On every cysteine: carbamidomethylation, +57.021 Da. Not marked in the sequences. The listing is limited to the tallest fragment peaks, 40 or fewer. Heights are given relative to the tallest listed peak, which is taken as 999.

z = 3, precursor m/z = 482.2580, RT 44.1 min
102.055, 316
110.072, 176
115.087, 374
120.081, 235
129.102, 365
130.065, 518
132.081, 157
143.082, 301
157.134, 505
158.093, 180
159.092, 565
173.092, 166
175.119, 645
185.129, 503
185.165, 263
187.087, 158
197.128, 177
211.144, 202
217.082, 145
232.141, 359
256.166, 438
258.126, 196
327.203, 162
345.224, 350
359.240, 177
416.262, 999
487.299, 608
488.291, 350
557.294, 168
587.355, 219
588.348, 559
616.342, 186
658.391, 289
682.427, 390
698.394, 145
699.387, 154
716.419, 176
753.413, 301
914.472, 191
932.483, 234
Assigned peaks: [(175.119, "y1 +R"), (232.141, "y2 +G"), (345.224, "y3 +L"), (416.262, "y4 +A"), (487.299, "y5 +A"), (588.348, "y6 +T"), (932.483, "y9 +SEQ"), (143.082, "b2 +AA"), (256.166, "b3 +L"), (327.203, "b4 +A"), (158.093, "y1-17"), (698.394, "y7-18"), (699.387, "y7-17"), (914.472, "y9-18"), (115.087, "a2"), (157.134, "int(AL-28)"), (173.092, "int(TA)"), (185.129, "int(AL)"), (217.082, "int(SE)"), (258.126, "int(AW)"), (102.055, "E immonium"), (159.092, "W immonium")]
Match: AALAWSEQTAALGR - 0.99
Theoretical neutral mass: 1443.7470 Da
Precursor mass error: +3.6 ppm
Share of listed intensity explained: 64%
Precursor neutral mass: 1443.752 Da
Probable second peptide in the scan: KALDEAEGNVDKAVEALR (4+, m/z 482.76): y3 359.240, b5 557.294, y5 587.355, y6 658.391

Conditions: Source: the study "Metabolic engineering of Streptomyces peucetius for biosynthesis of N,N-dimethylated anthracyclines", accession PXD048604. Sampled organism(s): Streptomyces peucetius subsp. caesius. Proteins were cut into peptides with trypsin. The spectra come from Q Exactive HF, and fragmentation was by HCD.